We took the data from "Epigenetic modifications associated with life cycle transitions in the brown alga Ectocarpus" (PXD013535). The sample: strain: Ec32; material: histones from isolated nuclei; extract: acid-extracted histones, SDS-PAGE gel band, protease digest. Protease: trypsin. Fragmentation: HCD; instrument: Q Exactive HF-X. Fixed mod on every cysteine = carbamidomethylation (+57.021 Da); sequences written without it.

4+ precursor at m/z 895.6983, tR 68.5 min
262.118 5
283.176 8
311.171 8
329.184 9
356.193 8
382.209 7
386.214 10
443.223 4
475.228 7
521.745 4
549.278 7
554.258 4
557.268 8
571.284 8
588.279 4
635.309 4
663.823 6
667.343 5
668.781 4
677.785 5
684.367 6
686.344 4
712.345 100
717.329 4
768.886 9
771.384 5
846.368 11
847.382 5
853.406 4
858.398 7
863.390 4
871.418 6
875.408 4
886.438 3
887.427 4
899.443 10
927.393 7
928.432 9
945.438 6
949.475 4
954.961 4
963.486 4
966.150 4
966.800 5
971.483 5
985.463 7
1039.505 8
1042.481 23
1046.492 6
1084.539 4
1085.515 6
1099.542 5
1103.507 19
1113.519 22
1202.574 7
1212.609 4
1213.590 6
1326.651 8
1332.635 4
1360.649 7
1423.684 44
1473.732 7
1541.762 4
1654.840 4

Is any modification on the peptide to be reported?
No, none to report.

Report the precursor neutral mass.
It is 3578.764 Da, since (m/z − 1.00728) × 4 gives that value.

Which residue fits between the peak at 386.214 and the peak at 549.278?
Here the gap is 163.064, a match for tyrosine (Y) with its residue mass of 163.063.

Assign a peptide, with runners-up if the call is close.
1. SQINQIITDRENELQGGFIPGGVAGGGGGAHYGPGR: very high

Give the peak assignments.
386.214 y4; 549.278 y5; 686.344 y6; 871.418 y9; 928.432 y10; 985.463 y11; 1042.481 y12; 521.745 y12²⁺; 1113.519 y13; 557.268 y13²⁺; 635.309 y15²⁺; 663.823 y16²⁺; 1423.684 y17; 712.345 y17²⁺; 475.228 y17³⁺; 768.886 y18²⁺; 899.443 y21²⁺; 1084.539 y24²⁺; 966.150 y30³⁺; 329.184 b3; 443.223 b4; 571.284 b5; 684.367 b6; 1541.762 b13; 771.384 b13²⁺; 1654.840 b14; 954.961 y22-NH3²⁺; 1332.635 y28-H2O²⁺; 311.171 b3-H2O; 554.258 b5-NH3; 667.343 b6-NH3; 262.118 int. GGF; 356.193 int. QIN; 382.209 int. PGGVA